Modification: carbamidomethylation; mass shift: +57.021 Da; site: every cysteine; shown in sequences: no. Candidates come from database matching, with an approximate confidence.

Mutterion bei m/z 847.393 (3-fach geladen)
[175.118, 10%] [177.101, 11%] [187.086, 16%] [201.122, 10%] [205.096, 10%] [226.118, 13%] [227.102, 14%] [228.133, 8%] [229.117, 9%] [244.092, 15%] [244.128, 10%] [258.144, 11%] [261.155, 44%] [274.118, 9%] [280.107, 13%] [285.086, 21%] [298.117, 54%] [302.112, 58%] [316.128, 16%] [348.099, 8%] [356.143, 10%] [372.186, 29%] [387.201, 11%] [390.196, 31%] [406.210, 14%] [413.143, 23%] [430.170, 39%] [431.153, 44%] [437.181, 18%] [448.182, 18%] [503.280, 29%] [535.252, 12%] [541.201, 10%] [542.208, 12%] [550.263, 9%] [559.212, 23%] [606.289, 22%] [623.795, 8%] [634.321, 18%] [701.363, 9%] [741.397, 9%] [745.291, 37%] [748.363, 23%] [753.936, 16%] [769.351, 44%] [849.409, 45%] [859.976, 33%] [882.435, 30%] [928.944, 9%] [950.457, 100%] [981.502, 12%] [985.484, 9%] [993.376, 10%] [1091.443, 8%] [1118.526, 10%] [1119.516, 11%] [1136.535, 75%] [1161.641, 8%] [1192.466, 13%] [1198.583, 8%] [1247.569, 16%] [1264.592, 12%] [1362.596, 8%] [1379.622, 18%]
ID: GFYSLPEEGESFSEVIYAEMQK [90%]
Formula: C115H166N24O39S
Bond coverage: 7 of 21
From protein: Heterogeneous nuclear ribonucleoprotein U (HNRNPU, A0A671WKQ2)
Protein's organism: Sparus aurata
Observed mass: 2539.157 Da
Stretches of unproven order: G1-F2, Y3-E14, M20-K22
Matched peaks: a2 (177.101), b2-18 (187.086), b2 (205.096), y2-17 (258.144), y3 (406.210), b4-18 (437.181), y4 (535.252), b5-18 (550.263), y5 (606.289), y6 (769.351), y7 (882.435), y8 (981.502)

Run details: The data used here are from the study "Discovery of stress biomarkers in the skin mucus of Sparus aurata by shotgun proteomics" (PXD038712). The sample analysed here came from Sparus aurata. Conditions of this sample: material: skin mucus; treatment: repeated net-handling. Digestion protease: trypsin. The peptides were measured on Q Exactive.